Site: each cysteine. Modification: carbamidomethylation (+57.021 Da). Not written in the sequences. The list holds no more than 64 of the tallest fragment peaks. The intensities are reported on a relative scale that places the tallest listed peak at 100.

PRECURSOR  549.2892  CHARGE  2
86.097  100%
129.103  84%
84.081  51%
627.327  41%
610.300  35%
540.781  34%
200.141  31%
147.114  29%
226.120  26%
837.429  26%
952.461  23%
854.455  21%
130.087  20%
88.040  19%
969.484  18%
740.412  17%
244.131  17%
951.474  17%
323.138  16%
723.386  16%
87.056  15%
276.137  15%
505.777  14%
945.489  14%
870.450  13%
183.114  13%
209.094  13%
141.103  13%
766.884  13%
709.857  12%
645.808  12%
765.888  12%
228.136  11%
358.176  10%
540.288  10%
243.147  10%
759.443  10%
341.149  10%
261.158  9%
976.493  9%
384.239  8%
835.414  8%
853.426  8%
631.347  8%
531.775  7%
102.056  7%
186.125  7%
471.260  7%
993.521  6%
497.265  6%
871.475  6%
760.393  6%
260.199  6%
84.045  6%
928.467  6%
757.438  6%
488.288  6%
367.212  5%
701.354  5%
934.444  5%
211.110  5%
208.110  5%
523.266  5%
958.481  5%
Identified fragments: -
Best hit: no confident match
Neutral mass: 1096.564 Da

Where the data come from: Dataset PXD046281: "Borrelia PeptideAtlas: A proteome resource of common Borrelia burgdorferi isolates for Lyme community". The sample was obtained from Borreliella burgdorferi. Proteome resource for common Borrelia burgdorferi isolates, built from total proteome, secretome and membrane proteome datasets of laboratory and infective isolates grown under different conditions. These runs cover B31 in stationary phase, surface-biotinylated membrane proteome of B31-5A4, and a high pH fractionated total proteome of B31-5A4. The sample: run type: fraction series; strain: B31-5A4; extract: total proteome, high pH reversed-phase fractionation; fraction: fraction 10.